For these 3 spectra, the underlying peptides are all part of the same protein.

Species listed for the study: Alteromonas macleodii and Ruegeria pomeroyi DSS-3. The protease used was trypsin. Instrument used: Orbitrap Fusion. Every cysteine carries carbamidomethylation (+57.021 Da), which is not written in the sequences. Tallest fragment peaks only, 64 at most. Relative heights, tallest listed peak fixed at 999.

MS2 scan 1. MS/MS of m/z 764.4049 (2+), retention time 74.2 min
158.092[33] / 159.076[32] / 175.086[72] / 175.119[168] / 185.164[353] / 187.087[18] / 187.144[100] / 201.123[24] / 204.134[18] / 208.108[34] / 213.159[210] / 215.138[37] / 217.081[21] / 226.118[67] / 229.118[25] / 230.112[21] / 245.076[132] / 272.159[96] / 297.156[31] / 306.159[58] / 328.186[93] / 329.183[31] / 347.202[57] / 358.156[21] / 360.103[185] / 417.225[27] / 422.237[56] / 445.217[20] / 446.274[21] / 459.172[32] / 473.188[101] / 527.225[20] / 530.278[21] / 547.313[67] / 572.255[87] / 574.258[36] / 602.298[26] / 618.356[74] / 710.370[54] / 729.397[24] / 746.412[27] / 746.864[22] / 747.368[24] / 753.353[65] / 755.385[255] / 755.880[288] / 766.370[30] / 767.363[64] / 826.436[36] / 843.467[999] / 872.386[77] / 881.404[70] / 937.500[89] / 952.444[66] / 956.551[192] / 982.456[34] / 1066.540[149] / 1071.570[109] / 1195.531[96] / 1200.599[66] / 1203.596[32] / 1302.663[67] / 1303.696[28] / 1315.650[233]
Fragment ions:
175.119  y1
347.202  y3
446.274  y4
547.313  y5
618.356  y6
746.412  y7
843.467  y8
422.237  y8 2+
956.551  y9
1071.570  y10
1315.650  y12
213.159  b2
328.186  b3
572.255  b5
158.092  y1-NH3
729.397  y7-NH3
826.436  y8-NH3
185.164  a2
755.880  prec-NH3 2+
201.123  int. TV
217.081  int. DE-CO
226.118  int. PQ
229.118  int. DL
245.076  int. DE
272.159  int. ATV
297.156  int. PQA
360.103  int. DED
459.172  int. VDED
473.188  int. DEDL
Putative peptide: LVDEDLPQATVATR [firm]

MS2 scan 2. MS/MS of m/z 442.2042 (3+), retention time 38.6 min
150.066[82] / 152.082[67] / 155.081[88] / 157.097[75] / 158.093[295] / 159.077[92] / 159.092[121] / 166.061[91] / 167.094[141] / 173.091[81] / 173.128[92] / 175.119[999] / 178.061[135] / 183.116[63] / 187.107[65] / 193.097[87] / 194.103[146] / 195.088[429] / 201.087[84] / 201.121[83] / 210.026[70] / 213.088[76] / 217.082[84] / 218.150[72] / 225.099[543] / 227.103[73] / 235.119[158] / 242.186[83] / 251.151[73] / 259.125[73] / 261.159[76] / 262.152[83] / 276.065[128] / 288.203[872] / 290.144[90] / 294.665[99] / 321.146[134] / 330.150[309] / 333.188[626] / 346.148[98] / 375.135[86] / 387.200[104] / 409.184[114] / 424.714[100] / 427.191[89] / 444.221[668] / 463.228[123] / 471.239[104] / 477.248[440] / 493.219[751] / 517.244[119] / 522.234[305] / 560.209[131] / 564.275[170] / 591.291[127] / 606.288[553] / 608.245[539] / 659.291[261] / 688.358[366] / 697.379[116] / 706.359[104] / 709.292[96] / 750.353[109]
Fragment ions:
175.119  y1
262.152  y2
333.188  y3
493.219  y4
608.245  y5
709.292  y6
242.186  b2
517.244  b4
259.125  b4 2+
158.093  y1-NH3
346.148  y6-H2O 2+
193.097  b3-NH3 2+
375.135  int. CDV
Putative peptide: LKCDVTDCASR [firm]

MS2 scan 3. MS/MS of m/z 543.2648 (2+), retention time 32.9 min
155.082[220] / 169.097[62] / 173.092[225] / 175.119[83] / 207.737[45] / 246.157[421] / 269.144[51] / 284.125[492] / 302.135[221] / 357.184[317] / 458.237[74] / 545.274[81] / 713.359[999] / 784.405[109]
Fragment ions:
175.119  y1
246.157  y2
458.237  y4
545.274  y5
713.359  y7
357.184  y7 2+
173.092  b2
302.135  b3
155.082  b2-H2O
284.125  b3-H2O
169.097  int. AP
Putative peptide: ATEAPASPDAR [firm]

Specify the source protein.
histidine kinase (SPO2361, Q5LQX2, Ruegeria pomeroyi).

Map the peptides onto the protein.
LVDEDLPQATVATR (45-58), ATEAPASPDAR (151-161), LKCDVTDCASR (618-628).

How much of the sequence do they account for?
36 of its 722 residues (5%).